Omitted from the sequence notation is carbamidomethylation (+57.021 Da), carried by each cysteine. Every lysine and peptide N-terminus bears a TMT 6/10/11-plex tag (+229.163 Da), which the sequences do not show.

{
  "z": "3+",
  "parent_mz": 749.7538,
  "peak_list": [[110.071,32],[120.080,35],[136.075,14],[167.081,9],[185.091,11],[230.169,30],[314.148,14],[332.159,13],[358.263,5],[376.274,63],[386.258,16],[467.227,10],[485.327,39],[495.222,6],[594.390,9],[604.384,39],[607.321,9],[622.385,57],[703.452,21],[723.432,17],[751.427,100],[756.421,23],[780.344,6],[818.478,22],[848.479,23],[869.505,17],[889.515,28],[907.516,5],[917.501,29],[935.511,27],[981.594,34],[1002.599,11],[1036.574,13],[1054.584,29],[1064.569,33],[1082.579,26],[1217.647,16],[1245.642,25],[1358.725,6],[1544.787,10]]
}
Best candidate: GVVHEPSFYLADVLDK - high, 99%
Intensity explained: 88% | Bonds covered: 13 of 15 | From protein: MYND-type domain-containing protein (NEMVEDRAFT_v1g245520, A7SIP0) | Taxon: Nematostella vectensis | Stretches of unproven order: G1-V2, L14-D15
Interpreted peaks:
110.07	H immonium
120.08	F immonium
136.08	Y immonium
167.08	internal PS-H2O
185.09	internal PS
230.17	intact tag
314.15	internal PSF-H2O
332.16	internal PSF
358.26	a2+
376.27	y1+
386.26	b2+
485.33	b3+
495.22	internal PSFY
594.39	a4+
604.38	y3+
622.39	b4+
703.45	y4+
723.43	a5+
751.43	b5+
818.48	y5+
848.48	b6+
889.52	y6+
907.52	a7+
917.50	b7-H2O+
935.51	b7+
1002.60	y7+
1054.58	a8+
1064.57	b8-H2O+
1082.58	b8+
1217.65	a9+
1245.64	b9+
1358.73	b10+
1544.79	b12+

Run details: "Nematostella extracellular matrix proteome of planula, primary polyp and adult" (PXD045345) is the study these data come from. The origin of the sample is Nematostella vectensis. Recorded for this sample: material: decellularized mesoglea (extracellular matrix). Proteins were cut into peptides with trypsin. Analysis was carried out on Q Exactive.